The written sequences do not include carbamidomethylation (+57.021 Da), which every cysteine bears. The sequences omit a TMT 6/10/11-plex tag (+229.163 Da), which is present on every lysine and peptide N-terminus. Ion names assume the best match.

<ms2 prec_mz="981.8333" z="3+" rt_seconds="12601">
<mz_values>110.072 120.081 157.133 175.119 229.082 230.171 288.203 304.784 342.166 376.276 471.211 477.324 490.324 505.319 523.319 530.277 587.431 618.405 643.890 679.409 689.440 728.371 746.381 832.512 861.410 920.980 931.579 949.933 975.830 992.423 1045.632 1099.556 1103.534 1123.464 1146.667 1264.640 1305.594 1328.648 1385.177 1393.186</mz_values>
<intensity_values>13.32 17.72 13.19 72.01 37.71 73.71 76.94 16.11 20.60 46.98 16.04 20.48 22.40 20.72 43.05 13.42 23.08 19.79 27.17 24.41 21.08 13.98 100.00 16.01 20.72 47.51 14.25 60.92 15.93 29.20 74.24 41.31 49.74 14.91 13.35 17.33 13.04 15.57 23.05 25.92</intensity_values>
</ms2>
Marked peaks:
mz,ion
175.119,y1+
230.171,whole tag
288.203,y2+
523.319,b5++
587.431,b1+
643.890,b7++
679.409,b8++
728.371,y6-H2O+
746.381,y6+
861.410,y7+
920.980,b12++
949.933,y16++
975.830,p-H2O+++
1045.632,b5+
1099.556,b15++
1103.534,y9+
1328.648,b19++
1385.177,b20++
Best match: KLETDIQAMQSDLEDQSNELR plus a sodium ion in place of a proton (+21.982 Da), site not determined
Certainty: 0.40

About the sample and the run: Organism(s): Platynereis dumerilii. Conditions of this sample: material: head; time: immature; mixed in run: new moon and free-running full moon, immature heads. The proteins were cleaved with trypsin. Note that the data were acquired on Q Exactive with HCD fragmentation.